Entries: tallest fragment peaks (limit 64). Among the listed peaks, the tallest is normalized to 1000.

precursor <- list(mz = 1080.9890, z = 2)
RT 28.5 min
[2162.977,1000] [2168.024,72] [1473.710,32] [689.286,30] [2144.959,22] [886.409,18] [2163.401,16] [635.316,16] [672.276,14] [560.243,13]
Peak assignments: 560.243 (b6), 689.286 (b7)
Proposed peptide: GGSTAWEPVGPGDNTTPDQFK
Assignment confidence: possible
Neutral mass: 2159.963 Da

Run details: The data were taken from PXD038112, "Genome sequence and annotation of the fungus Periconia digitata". Source species: Periconia digitata. Recorded for this sample: strain: Y3 (CNCM I-4278); material: mycelium. Enzymatic digestion was performed using trypsin. The spectra were recorded on timsTOF Pro.